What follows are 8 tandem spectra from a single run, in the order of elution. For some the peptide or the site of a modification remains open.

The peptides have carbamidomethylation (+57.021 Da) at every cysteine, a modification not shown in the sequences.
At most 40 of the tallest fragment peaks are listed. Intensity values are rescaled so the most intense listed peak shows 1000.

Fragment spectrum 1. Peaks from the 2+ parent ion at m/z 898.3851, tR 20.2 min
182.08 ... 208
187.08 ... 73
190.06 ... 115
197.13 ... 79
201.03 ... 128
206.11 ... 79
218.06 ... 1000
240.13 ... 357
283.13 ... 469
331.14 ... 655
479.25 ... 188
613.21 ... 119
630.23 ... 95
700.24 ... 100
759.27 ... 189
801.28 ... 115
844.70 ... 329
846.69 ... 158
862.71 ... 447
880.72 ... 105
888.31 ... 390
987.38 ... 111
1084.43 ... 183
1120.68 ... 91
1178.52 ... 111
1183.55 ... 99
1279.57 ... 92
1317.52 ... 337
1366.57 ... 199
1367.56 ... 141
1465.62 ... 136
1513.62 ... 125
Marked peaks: 182.08 y1, 190.06 a2, 197.13 internal PV, 218.06 b2, 283.13 y2, 331.14 b3, 479.25 y4, 1317.52 b12, 1366.57 y12, 1465.62 y13, 1513.62 b14
Matches: {"GCIVSTSCGHEEPVTY": "probable"}
Modifications: only the fixed ones; Precursor error: +0.2 ppm; Observed mass: 1794.756 Da

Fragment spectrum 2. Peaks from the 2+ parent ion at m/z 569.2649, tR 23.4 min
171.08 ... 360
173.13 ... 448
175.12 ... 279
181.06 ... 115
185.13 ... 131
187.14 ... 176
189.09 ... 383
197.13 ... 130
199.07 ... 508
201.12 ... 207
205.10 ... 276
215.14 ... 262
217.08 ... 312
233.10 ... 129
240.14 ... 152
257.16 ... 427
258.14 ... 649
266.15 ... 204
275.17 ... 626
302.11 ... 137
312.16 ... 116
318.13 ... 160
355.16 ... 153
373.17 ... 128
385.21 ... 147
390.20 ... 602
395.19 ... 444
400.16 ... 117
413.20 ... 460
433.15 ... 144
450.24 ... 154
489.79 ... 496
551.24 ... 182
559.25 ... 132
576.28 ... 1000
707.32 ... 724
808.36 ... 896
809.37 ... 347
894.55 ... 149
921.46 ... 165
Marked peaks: 173.13 internal SL-CO, 187.14 internal LT-CO, 189.09 a2, 197.13 internal LT-H2O, 199.07 b2-H2O, 201.12 internal SL, 205.10 internal TM-CO, 215.14 internal LT, 217.08 b2, 233.10 internal TM, 257.16 y2-H2O, 258.14 y2-NH3, 275.17 y2, 302.11 internal WN[Deamidated], 312.16 b3-H2O, 318.13 internal MW, 373.17 y3-NH3, 390.20 y3, 413.20 b4-H2O, 433.15 internal MWN[Deamidated], 559.25 y4-NH3, 576.28 y4, 707.32 y5, 808.36 y6, 921.46 y7
Matches: {"ESLTMWN[Deamidated]QK": "secure"}
Modifications: deamidation on N7; Precursor error: -1.7 ppm; Observed mass: 1136.515 Da

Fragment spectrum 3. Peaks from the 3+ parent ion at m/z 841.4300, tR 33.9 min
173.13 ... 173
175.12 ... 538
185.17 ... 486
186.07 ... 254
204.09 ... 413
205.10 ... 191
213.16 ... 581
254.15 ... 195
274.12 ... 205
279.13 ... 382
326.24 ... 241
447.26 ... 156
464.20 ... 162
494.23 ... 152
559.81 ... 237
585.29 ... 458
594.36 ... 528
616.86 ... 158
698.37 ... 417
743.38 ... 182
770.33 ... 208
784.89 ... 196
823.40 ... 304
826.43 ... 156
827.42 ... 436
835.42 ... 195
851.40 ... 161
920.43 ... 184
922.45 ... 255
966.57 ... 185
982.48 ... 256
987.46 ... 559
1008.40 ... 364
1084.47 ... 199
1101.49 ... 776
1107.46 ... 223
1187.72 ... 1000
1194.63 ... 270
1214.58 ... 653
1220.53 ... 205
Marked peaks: 175.12 y1, 185.17 a2, 213.16 b2, 326.24 b3, 494.23 y7++, 585.29 y4, 698.37 y5, 827.42 y6, 835.42 p-NH3+++, 987.46 y7, 1084.47 y8-NH3, 1101.49 y8, 1194.63 b10, 1214.58 y9
Matches: {"LVLVHEKEDMILNCELSWHR via the M+1 peak": "secure"}
Modifications: only the fixed ones; Observed mass: 2521.268 Da (M+1 peak)

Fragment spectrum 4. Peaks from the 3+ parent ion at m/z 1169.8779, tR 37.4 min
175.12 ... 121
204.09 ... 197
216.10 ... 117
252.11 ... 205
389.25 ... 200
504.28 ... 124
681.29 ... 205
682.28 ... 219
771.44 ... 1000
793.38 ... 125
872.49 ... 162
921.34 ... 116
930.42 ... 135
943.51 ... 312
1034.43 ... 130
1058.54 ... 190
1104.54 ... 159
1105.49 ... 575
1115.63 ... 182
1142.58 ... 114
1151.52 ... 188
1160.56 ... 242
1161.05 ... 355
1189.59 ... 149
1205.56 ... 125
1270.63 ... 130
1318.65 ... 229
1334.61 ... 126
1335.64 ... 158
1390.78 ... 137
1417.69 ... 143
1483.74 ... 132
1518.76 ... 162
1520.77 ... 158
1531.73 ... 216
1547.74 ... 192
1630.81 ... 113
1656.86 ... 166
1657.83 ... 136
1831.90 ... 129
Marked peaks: 175.12 y1, 252.11 b2, 389.25 y3, 504.28 y4, 771.44 y7, 872.49 y8, 943.51 y9, 1058.54 y10, 1189.59 y11, 1318.65 y12, 1417.69 y13, 1531.73 y14, 1630.81 y15
Matches: {"NHEEEM[Oxidation]KEFSSQVVGQVNVEMDATPGIDLTR via the M+2 peak": "favoured", "NHEEEMKEFSSQVVGQVNVEM[Oxidation]DATPGIDLTR via the M+2 peak": "outside chance"}
Observed mass: 3506.612 Da (M+2 peak)

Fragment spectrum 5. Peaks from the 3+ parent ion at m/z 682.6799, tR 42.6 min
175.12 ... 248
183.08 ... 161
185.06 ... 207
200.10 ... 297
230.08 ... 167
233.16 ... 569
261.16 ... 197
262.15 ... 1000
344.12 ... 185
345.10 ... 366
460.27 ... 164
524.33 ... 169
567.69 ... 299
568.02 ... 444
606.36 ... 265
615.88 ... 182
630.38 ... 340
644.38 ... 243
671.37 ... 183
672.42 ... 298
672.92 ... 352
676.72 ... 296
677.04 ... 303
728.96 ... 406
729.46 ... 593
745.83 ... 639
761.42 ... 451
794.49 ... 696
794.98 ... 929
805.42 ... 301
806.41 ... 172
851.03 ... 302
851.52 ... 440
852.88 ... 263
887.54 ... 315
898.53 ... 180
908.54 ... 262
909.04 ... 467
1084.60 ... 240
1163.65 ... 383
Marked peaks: 175.12 y1, 233.16 a2, 261.16 b2, 524.33 y4, 898.53 y7, 1084.60 y8
Matches: {"FITPEDEQWFNIHLVR via the M+2 peak": "favoured", "FITPEDEQ[Deamidated]WFNIHLVR via the M+1 peak": "outside chance"}
Observed mass: 2045.018 Da (M+2 peak)

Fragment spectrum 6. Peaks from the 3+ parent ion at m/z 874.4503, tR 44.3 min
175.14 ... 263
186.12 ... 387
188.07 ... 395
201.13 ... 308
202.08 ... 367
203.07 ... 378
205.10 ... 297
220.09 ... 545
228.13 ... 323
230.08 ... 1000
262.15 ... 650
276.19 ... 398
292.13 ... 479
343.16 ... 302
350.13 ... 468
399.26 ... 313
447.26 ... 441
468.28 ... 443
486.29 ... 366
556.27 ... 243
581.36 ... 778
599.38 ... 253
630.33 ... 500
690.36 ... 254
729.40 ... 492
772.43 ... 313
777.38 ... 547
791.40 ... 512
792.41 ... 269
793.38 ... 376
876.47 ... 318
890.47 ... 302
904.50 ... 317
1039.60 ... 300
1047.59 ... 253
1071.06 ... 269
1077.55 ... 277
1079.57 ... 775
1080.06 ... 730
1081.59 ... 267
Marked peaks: 350.13 b3, 630.33 y5, 729.40 y6, 876.47 y7, 1039.60 b9, 1071.06 y18-NH3++, 1077.55 y9, 1079.57 y18++
Matches: {"GEYLPLRPLPMFESNFVQVNNR via the M+1 peak": "probable"}
Modifications: none; Observed mass: 2620.329 Da (M+1 peak)

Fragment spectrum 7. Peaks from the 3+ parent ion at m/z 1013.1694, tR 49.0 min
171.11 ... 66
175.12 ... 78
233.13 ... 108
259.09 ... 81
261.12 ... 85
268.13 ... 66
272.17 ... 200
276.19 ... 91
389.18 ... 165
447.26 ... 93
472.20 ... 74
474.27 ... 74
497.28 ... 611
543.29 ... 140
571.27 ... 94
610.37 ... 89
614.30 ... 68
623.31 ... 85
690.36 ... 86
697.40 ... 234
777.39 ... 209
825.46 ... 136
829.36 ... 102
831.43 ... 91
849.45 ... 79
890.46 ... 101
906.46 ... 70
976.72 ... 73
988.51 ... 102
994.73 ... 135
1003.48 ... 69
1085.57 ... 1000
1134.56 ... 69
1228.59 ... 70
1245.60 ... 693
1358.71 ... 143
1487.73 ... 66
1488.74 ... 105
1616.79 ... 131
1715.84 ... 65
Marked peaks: 171.11 internal GI, 175.12 y1, 233.13 internal PY-CO, 259.09 internal EE, 261.12 internal PY, 272.17 y2, 389.18 b4, 472.20 internal GPMW, 497.28 y4, 543.29 y9++, 610.37 y5, 614.30 y10-H2O++, 623.31 y10++, 697.40 y6, 825.46 y7, 849.45 b8, 988.51 y8, 1085.57 y9, 1134.56 b11, 1228.59 y10-NH3, 1245.60 y10, 1487.73 y12, 1488.74 y12 M+1, 1616.79 y13, 1715.84 y14
Matches: {"LMSGIFTVGPMWVEEICPYQSLPQPR via the M+2 peak": "secure"}
Modifications: only the fixed ones; Observed mass: 3036.486 Da (M+2 peak)

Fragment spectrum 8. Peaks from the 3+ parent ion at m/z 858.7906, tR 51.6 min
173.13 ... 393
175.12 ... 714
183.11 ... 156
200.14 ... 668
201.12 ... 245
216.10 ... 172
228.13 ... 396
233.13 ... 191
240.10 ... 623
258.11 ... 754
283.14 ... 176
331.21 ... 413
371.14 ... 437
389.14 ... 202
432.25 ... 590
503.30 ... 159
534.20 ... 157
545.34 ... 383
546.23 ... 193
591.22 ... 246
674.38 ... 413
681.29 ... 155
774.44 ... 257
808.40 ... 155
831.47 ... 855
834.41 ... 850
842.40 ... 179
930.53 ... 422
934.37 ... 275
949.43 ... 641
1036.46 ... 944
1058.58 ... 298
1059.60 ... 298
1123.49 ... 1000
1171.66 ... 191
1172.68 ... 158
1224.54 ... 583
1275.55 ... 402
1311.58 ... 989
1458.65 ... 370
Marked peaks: 175.12 y1, 200.14 a2, 216.10 internal GGT, 228.13 b2, 774.44 y8, 831.47 y9, 930.53 y10, 1058.58 y11
Matches: {"NIVEASWESVSSILQVGGTIIGSAR via the M+1 peak": "probable"}
Modifications: none; Observed mass: 2573.350 Da (M+1 peak)

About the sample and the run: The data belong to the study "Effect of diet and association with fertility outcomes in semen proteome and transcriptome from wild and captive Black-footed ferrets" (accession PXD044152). Species of origin: Mustela nigripes. Semen from wild and captive black-footed ferrets kept on different diets (wild prairie dog diet, control horsemeat diet, vitamin E supplemented diet, carcass diet) was profiled by proteomics and transcriptomics to explore links between diet, captivity and fertility. For proteomics, semen from animals of the same diet group was pooled because protein amounts were small. Proteins were cut into peptides with trypsin.